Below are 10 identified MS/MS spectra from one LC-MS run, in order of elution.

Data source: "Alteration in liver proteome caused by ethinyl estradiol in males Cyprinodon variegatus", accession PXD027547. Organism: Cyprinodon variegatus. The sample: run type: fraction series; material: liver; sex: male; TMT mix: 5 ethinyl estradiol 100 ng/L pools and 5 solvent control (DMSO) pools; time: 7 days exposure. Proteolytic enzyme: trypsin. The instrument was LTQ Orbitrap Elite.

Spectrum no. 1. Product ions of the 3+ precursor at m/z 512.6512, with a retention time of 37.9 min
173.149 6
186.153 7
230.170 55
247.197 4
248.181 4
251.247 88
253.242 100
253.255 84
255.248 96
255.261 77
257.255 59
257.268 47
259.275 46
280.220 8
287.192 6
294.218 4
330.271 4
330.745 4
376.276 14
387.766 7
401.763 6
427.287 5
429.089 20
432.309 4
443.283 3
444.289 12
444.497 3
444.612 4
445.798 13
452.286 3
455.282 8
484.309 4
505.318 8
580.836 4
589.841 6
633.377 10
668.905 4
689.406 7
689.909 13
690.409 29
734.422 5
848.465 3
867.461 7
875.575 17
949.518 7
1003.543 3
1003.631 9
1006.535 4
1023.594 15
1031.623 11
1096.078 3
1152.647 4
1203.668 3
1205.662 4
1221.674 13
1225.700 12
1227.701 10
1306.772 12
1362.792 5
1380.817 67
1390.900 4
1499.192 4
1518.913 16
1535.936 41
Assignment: (tmt)-K(tmt)TNTQEK(tmt) [90%]
Share of listed intensity explained: 16%; Cleavages seen: 6 of 6; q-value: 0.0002; Source protein: Thymosin beta (A0A3Q2DGB8); Precursor neutral mass: 1534.932 Da
Peaks accounted for: 376.276 [y1], 505.318 [y2], 633.377 [y3], 734.422 [y4], 848.465 [y5], 949.518 [y6], 294.218 [b1 2+], 401.763 [b3 2+], 452.286 [b4 2+], 1031.623 [b5], 580.836 [b6 2+], 443.283 [b4-H2O 2+], 1003.631 [a5], 1535.936 [parent], 230.170 [cleaved tag]

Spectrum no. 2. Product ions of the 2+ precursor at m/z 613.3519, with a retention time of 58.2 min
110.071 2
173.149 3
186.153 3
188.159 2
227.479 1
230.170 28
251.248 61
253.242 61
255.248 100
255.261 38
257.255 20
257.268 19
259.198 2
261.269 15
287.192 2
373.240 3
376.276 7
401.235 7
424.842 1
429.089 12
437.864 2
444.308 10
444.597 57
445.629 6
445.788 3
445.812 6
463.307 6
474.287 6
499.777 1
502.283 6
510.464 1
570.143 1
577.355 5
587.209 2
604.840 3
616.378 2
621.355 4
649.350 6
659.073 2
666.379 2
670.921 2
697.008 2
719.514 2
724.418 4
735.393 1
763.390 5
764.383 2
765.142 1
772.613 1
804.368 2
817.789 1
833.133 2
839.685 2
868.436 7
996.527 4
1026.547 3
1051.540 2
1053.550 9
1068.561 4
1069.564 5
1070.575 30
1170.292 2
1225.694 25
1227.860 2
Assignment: (tmt)-GNTFNSK(tmt) [90%]
Share of listed intensity explained: 19%; Cleavages seen: 6 of 6; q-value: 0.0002; Source protein: Alpha-2-macroglobulin-P-like (A0A3Q2EBV8); Precursor neutral mass: 1224.689 Da
Peaks accounted for: 376.276 [y1], 463.307 [y2], 577.355 [y3], 724.418 [y4], 287.192 [b1], 401.235 [b2], 502.283 [b3], 649.350 [b4], 763.390 [b5], 259.198 [a1], 373.240 [a2], 474.287 [a3], 621.355 [a4], 604.840 [parent-NH3 2+], 1225.694 [parent], 230.170 [cleaved tag]

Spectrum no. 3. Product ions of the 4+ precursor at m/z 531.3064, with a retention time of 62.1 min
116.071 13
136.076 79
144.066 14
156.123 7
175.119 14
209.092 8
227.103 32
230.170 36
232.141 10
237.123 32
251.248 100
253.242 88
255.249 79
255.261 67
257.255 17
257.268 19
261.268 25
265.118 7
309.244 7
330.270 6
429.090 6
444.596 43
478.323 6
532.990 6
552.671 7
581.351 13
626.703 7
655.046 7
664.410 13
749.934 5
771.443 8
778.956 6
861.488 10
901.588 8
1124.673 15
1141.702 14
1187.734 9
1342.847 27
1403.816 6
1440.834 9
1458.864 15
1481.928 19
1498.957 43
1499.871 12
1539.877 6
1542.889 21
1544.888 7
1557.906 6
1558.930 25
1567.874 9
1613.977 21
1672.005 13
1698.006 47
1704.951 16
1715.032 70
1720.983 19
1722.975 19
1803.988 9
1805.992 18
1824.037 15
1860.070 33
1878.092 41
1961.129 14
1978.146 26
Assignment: (ac)-TTYTDK(tmt)GEK(tmt)PLRGR [99%]
Share of listed intensity explained: 39%; Cleavages seen: 9 of 13; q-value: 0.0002; Source protein: 4-hydroxyphenylpyruvate dioxygenase (A0A3Q2E635); Precursor neutral mass: 2121.196 Da
Peaks accounted for: 175.119 [y1], 232.141 [y2], 478.323 [y6 2+], 1141.702 [y8], 1498.957 [y9], 1613.977 [y10], 1715.032 [y11], 1878.092 [y12], 626.703 [y12 3+], 144.066 [b1], 581.351 [y5-NH3], 1124.673 [y8-NH3], 1481.928 [y9-NH3], 1698.006 [y11-NH3], 1860.070 [y12-H2O], 1961.129 [y13-H2O], 227.103 [b2-H2O], 116.071 [a1], 901.588 [K(tmt)GEK(tmt) internal], 136.076 [Imm-Y], 230.170 [cleaved tag]

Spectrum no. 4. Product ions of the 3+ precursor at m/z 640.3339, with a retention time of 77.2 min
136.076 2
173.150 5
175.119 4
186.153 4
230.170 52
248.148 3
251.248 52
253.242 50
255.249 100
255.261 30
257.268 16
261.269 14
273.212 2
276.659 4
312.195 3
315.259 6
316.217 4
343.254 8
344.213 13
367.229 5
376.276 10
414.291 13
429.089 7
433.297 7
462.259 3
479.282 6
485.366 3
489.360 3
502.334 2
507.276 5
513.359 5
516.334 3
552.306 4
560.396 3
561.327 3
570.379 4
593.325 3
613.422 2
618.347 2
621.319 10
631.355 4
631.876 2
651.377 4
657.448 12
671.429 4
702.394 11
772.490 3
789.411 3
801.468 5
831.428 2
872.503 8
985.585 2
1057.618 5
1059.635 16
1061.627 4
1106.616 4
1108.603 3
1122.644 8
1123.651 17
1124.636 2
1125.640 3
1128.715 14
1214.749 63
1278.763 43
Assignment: (tmt)-TMVGSTNPAEAQAGTVR [90%]
Share of listed intensity explained: 11%; Cleavages seen: 7 of 16; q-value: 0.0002; Precursor neutral mass: 1917.980 Da
Peaks accounted for: 175.119 [y1], 631.355 [y6], 702.394 [y7], 831.428 [y8], 462.259 [b2], 561.327 [b3], 618.347 [b4], 230.170 [cleaved tag]
Probable second peptide in the scan: (tmt)-NYNPALK(tmt)/2 at m/z 639.39, with 376.276 [y1], 489.360 [y2], 507.276 [b2], 560.396 [y3], 621.319 [b3], 657.448 [y4], 789.411 [b5]

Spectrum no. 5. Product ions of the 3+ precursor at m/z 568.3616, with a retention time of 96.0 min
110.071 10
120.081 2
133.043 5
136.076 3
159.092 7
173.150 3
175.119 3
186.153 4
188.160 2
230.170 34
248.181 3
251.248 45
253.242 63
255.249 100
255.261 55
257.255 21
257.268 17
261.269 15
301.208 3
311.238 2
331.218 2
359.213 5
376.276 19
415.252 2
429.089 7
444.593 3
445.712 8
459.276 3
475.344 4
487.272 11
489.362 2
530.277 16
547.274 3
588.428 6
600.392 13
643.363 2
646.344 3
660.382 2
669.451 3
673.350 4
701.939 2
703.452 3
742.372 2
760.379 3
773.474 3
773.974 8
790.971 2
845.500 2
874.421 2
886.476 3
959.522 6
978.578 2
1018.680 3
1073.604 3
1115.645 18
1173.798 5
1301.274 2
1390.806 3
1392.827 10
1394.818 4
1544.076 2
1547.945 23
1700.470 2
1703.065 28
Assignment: (tmt)-ANDIK(tmt)DIVK(tmt) [90%]
Share of listed intensity explained: 22%; Cleavages seen: 8 of 8; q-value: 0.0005; Source protein: EGF-like domain-containing protein (A0A3Q2DQZ9); Precursor neutral mass: 1702.063 Da
Peaks accounted for: 376.276 [y1], 475.344 [y2], 588.428 [y3], 703.452 [y4], 1173.798 [y6], 701.939 [y8 2+], 301.208 [b1], 415.252 [b2], 530.277 [b3], 643.363 [b4], 1115.645 [b6], 1703.065 [parent], 230.170 [cleaved tag]

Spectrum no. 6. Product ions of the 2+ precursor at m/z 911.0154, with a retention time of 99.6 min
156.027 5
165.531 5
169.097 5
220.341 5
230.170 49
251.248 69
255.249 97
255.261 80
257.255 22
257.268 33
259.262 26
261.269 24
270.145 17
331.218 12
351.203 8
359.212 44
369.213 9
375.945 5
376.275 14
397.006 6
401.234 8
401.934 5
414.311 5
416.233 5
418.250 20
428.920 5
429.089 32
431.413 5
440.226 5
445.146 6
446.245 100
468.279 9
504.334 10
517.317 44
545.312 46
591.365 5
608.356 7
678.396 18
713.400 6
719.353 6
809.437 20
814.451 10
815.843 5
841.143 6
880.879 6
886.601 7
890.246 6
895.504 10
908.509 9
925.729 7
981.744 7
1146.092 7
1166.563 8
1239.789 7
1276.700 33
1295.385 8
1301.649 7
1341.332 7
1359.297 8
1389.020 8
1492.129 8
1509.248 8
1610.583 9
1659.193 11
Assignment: (tmt)-ESVPATVVMSSQK(tmt) [99%]
Share of listed intensity explained: 44%; Cleavages seen: 11 of 12; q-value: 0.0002; Source protein: NADH dehydrogenase [ubiquinone] 1 alpha subcomplex subunit 7 (A0A3Q2EG65); Precursor neutral mass: 1820.016 Da
Peaks accounted for: 376.275 [y1], 504.334 [y2], 591.365 [y3], 678.396 [y4], 809.437 [y5], 908.509 [y6], 1276.700 [y10], 359.212 [b1], 446.245 [b2], 545.312 [b3], 713.400 [b5], 814.451 [b6], 895.504 [b7-H2O], 331.218 [a1], 418.250 [a2], 517.317 [a3], 270.145 [PAT internal], 369.213 [VPAT internal], 468.279 [PATVV internal], 230.170 [cleaved tag]

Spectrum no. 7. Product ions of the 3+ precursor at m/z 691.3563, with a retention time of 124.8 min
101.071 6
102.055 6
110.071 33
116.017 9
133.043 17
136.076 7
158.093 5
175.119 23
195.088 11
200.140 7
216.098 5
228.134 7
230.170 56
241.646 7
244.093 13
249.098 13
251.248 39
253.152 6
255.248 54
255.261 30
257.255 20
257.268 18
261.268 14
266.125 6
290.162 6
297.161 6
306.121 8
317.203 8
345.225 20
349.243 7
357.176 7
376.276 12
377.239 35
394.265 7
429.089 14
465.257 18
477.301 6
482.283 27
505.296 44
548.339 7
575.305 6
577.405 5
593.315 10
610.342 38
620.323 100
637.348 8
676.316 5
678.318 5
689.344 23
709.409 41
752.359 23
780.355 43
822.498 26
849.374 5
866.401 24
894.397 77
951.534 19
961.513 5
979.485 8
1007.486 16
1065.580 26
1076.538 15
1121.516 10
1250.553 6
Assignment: (tmt)-FQDC(cam)NLNELVQHGLR [99%]
Share of listed intensity explained: 70%; Cleavages seen: 13 of 14; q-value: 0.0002; Source protein: Proteasome subunit alpha type-1 (A0A3Q2D331); Precursor neutral mass: 2071.047 Da
Peaks accounted for: 175.119 [y1], 345.225 [y3], 482.283 [y4], 241.646 [y4 2+], 610.342 [y5], 709.409 [y6], 822.498 [y7], 951.534 [y8], 1065.580 [y9], 377.239 [b1], 505.296 [b2], 620.323 [b3], 780.355 [b4], 894.397 [b5], 1007.486 [b6], 1121.516 [b7], 158.093 [y1-NH3], 465.257 [y4-NH3], 593.315 [y5-NH3], 297.161 [y5-NH3 2+], 349.243 [a1], 477.301 [a2], 752.359 [a4], 866.401 [a5], 979.485 [a6], 195.088 [HG internal], 200.140 [NL-CO internal], 216.098 [QD-CO internal], 228.134 [NL internal], 244.093 [QD internal], 266.125 [QH internal], 357.176 [LNE internal], 101.071 [Imm-Q], 102.055 [Imm-E], 110.071 [Imm-H], 133.043 [Imm-C(cam)], 230.170 [cleaved tag]

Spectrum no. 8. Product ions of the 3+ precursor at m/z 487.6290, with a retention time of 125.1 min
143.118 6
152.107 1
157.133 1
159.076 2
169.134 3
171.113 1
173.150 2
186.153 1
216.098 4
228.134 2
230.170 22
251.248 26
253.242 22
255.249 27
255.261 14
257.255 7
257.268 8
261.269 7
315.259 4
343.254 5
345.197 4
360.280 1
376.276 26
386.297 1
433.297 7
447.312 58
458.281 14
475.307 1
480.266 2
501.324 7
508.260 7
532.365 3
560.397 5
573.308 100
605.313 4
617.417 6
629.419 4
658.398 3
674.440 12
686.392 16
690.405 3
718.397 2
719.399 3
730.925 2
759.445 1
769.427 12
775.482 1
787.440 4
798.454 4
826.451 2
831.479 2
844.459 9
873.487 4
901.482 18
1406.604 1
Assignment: (tmt)-IDDLTGGLAK(tmt) [99%]
Share of listed intensity explained: 66%; Cleavages seen: 9 of 9; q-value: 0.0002; Source protein: Hemoglobin subunit alpha-A (A0A3Q2D3G2); Precursor neutral mass: 1459.865 Da
Peaks accounted for: 376.276 [y1], 447.312 [y2], 560.397 [y3], 617.417 [y4], 674.440 [y5], 775.482 [y6], 343.254 [b1], 458.281 [b2], 573.308 [b3], 686.392 [b4], 787.440 [b5], 844.459 [b6], 901.482 [b7], 769.427 [b5-H2O], 826.451 [b6-H2O], 315.259 [a1], 658.398 [a4], 759.445 [a5], 873.487 [a7], 143.118 [GL-CO internal], 159.076 [TG internal], 171.113 [GL internal], 216.098 [TGG internal], 228.134 [GGL internal], 230.170 [cleaved tag]

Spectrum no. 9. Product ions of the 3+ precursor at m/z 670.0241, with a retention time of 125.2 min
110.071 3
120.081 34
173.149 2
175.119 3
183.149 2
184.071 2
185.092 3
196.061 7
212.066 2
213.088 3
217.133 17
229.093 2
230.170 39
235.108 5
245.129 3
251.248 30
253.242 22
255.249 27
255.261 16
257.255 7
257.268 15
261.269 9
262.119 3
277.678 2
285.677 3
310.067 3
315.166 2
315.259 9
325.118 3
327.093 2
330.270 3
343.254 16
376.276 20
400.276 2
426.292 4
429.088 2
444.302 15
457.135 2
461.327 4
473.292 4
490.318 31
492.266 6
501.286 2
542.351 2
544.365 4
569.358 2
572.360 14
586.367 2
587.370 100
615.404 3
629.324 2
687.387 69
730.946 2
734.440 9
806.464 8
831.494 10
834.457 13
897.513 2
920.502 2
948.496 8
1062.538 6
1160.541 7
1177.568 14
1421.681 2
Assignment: (tmt)-LTQDFNNDPFPNK(tmt) [99%]
Share of listed intensity explained: 70%; Cleavages seen: 12 of 12; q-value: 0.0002; Precursor neutral mass: 2007.050 Da
Peaks accounted for: 376.276 [y1], 490.318 [y2], 587.370 [y3], 734.440 [y4], 831.494 [y5], 343.254 [b1], 444.302 [b2], 572.360 [b3], 687.387 [b4], 834.457 [b5], 948.496 [b6], 1062.538 [b7], 1177.568 [b8], 1421.681 [b10], 473.292 [y2-NH3], 569.358 [y3-H2O], 285.677 [y3-NH3 2+], 426.292 [b2-H2O], 1160.541 [b8-NH3], 315.259 [a1], 544.365 [a3], 806.464 [a5], 920.502 [a6], 185.092 [DP-CO internal], 213.088 [DP internal], 217.133 [PF-CO internal], 229.093 [NN internal], 245.129 [PF internal], 262.119 [FN internal], 120.081 [Imm-F], 230.170 [cleaved tag]

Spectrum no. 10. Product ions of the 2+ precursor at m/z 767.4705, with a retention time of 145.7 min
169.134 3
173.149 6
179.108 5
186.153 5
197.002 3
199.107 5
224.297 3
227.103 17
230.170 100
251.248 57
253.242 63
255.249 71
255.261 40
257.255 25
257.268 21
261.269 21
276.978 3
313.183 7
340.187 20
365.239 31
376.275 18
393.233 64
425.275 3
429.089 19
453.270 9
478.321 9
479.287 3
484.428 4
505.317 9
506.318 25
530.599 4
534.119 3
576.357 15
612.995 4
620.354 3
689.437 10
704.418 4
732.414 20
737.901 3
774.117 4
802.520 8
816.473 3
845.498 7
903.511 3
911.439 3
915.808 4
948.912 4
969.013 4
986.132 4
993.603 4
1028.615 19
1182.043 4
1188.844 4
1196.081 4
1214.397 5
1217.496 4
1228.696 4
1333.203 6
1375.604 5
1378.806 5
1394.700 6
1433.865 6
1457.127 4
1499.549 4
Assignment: (tmt)-YLPELLAEK(tmt) [99%]
Share of listed intensity explained: 43%; Cleavages seen: 7 of 8; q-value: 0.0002; Source protein: KH domain-containing, RNA-binding, signal transduction-associated protein 1 (A0A3Q2FUE2); Precursor neutral mass: 1532.926 Da
Peaks accounted for: 376.275 [y1], 505.317 [y2], 576.357 [y3], 689.437 [y4], 802.520 [y5], 1028.615 [y7], 393.233 [b1], 506.318 [b2], 732.414 [b4], 845.498 [b5], 365.239 [a1], 478.321 [a2], 704.418 [a4], 340.187 [LPE internal], 453.270 [LPEL internal], 230.170 [cleaved tag]